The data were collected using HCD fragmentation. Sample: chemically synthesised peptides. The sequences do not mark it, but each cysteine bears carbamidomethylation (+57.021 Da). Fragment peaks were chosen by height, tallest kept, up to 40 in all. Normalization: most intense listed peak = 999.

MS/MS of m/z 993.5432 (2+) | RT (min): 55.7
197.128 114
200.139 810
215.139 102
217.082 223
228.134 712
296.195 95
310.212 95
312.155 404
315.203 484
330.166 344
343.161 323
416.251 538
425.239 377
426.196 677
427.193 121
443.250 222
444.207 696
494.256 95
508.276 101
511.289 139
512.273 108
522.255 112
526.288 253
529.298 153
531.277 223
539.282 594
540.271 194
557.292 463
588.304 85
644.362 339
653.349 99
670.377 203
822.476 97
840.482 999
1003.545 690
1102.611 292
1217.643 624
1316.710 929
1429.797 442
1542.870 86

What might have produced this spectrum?
1. NIDTLIVDVYPVLDTPAK 99%

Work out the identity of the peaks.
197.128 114 int(PV)
200.139 810 a2
215.139 102 int(TL)
217.082 223 int(DT)
228.134 712 b2
296.195 95 ?
310.212 95 int(PVL)
312.155 404 int(IDT-H2O)
315.203 484 y3
330.166 344 int(IDT)
343.161 323 b3
416.251 538 y4
425.239 377 int(PVLD)
426.196 677 b4-H2O
427.193 121 ?
443.250 222 int(IDTL)
444.207 696 b4
494.256 95 ?
508.276 101 ?
511.289 139 ?
512.273 108 ?
522.255 112 ?
526.288 253 int(PVLDT)
529.298 153 a5
531.277 223 y5
539.282 594 b5-H2O
540.271 194 b5-NH3
557.292 463 b5
588.304 85 ?
644.362 339 y6
653.349 99 b6-NH3
670.377 203 b6
822.476 97 ?
840.482 999 y8
1003.545 690 y9
1102.611 292 y10
1217.643 624 y11
1316.710 929 y12
1429.797 442 y13
1542.870 86 y14

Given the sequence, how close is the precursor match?
Expected m/z 993.5433; deviation -0.1 ppm.